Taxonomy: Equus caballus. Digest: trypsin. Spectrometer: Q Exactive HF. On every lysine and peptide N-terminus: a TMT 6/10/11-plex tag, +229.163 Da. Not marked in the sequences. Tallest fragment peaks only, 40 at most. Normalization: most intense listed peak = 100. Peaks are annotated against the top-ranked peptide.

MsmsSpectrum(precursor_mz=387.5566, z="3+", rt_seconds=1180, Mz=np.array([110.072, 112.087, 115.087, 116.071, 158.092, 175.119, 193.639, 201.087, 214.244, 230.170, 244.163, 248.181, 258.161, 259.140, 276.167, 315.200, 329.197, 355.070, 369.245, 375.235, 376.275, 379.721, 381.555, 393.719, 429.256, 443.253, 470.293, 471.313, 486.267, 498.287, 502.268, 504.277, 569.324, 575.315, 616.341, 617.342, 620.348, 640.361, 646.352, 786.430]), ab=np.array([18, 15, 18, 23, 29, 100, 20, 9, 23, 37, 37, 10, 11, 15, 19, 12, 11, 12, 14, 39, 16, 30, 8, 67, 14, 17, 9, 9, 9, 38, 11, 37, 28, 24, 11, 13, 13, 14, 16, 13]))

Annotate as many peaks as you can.
mz,ion
175.12,y1
276.17,y2
375.24,y3
504.28,y4
575.32,y5
646.35,y6
193.64,b1++
258.16,b2++
329.20,b4++
786.43,b5
393.72,b5++
443.25,b6++
158.09,y1-NH3
259.14,y2-NH3
486.27,y4-H2O
498.29,b2-NH3
569.32,b3-NH3
640.36,b4-NH3
381.56,prec-H2O+++
201.09,internal EA
112.09,imm. R-NH3
230.17,intact tag

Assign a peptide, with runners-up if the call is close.
REAAEVTR (0.99)